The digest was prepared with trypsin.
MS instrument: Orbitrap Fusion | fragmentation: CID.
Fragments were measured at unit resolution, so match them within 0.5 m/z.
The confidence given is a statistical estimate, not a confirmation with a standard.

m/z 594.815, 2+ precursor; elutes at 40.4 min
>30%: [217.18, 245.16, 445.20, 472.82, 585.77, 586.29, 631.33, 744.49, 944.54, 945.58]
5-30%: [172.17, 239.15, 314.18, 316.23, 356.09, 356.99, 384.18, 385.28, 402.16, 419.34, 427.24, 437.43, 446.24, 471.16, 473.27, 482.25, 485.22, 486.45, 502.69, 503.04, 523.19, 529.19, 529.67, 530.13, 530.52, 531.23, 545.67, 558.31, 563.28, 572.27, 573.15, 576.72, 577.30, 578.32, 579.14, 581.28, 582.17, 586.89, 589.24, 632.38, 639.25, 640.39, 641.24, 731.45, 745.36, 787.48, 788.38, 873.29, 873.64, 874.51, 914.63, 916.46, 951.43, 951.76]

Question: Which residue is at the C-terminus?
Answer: Lysine, symbol K.

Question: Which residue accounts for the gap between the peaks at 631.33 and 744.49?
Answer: Observed difference: 113.16. Matching residue: leucine or isoleucine (L/I). Residue mass: 113.08.

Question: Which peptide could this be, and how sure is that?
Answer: MIAELPDGSKK (very strong)

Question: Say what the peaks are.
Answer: y4 at 419.34; y6 at 631.33; y7 at 744.49; y8 at 873.64; y8++ at 437.43; y9 at 944.54; y9++ at 472.82; b2 at 245.16; b3 at 316.23; b4 at 445.20; b5 at 558.31; b4-H2O at 427.24; a2 at 217.18; parent-H2O++ at 585.77; b4 13C at 446.24; y6 13C at 632.38; y7 13C at 745.36; y9 13C at 945.58

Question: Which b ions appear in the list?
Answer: b2, b3, b4 and b5.

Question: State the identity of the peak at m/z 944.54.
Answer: That peak, m/z 944.54, is y9: the last 9 residues (AELPDGSKK), charge 1+.

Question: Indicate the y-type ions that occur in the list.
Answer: y4, y6, y7, y8 and y9.

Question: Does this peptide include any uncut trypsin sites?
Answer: After K10; 1 in total.